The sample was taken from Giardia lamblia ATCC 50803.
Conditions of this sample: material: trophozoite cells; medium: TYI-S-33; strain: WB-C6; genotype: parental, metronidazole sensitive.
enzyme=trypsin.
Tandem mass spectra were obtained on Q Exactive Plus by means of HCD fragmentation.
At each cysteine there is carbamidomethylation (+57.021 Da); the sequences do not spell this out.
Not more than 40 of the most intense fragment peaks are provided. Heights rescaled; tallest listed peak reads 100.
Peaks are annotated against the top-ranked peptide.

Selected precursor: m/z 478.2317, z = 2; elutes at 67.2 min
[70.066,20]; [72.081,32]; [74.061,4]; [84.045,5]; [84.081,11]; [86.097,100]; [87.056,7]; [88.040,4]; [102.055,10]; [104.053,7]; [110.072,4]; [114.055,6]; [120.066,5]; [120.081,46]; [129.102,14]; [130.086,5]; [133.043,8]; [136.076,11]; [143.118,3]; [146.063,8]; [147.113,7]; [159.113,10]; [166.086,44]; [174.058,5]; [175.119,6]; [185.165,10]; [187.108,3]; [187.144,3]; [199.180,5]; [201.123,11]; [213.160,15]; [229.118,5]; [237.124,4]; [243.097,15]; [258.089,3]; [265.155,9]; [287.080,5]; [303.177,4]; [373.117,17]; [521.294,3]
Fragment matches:
ion	m/z
imm. V	72.08
imm. T	74.06
imm. K-17	84.08
imm. N	87.06
imm. M	104.05
imm. F	120.08
y1-18	129.10
y1-17	130.09
a1	146.06
y1	147.11
b1	174.06
y5	521.29
Proposed peptide: [Acetyl]-MNFSVSTK
How sure: probable, 90%
Modifications: acetylation on the N-terminus | Calculated monoisotopic mass: 954.4481 Da | Mass error: +0.8 ppm | Cleavages seen: 3 of 7 | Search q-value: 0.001 | Protein: Ankyrin repeat protein 1 (GL50803_0017097, A0A644F3V6) | Protein positions: 1-8 | Taxon: Giardia intestinalis | Measured neutral mass: 954.449 Da